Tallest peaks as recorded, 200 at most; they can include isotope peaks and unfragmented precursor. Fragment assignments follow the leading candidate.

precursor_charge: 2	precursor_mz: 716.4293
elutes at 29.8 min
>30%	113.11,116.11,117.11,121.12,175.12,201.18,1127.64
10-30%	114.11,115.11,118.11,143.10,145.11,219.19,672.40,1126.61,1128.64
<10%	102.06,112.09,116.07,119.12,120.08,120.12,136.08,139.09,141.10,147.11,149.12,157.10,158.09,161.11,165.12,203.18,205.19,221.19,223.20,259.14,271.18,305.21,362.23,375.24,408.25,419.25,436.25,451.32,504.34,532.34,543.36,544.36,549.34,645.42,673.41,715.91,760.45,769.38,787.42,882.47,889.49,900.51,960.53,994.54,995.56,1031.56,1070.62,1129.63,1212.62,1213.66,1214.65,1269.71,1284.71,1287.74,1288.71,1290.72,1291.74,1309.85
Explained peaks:
mz,ion
175.12,y(1) +R
543.36,y(5)
672.40,y(6) +E
787.42,y(7) +D
900.51,y(8) +I
1070.62,y(10) +GI
362.23,b(1) +(itraq8)-G
419.25,b(2) +G
532.34,b(3) +I
645.42,b(4) +I
760.45,b(5) +D
889.49,b(6) +E
960.53,b(7) +A
1031.56,b(8) +A
158.09,y(1)-NH3
271.18,y(2)-NH3
504.34,a(3)
102.06,Imm-E
112.09,Imm-R-NH3
305.21,whole tag
113.11,reporter ion
114.11,reporter ion
115.11,reporter ion
116.11,reporter ion
117.11,reporter ion
118.11,reporter ion
119.12,reporter ion
120.12,reporter ion
121.12,reporter ion
544.36,y(5) isotope
673.41,y(6) isotope
Leading candidate: (itraq8)-GGIIDEAALLR (confidence 99%)
Formula: C56[13C]7H110N17[15N]O19
Theoretical neutral mass: 1430.8400 Da
Share of listed intensity explained: 67%
Bonds covered: 9 of 10
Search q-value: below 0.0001
Measured neutral mass: 1430.844 Da
Order not fixed by the main ion series: none

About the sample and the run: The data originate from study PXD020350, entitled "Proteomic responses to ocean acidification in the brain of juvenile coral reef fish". Sample from Acanthochromis polyacanthus. Sample conditions: material: whole brain; time: juvenile, 5 weeks old; extract: protein, tryptic peptides, SCX fractionated; mixed channels: control and elevated CO2 (short-term, long-term, inter-generational) for sensitive and tolerant parental phenotypes. Proteins were cut into peptides with trypsin. MS used: Q Exactive HF.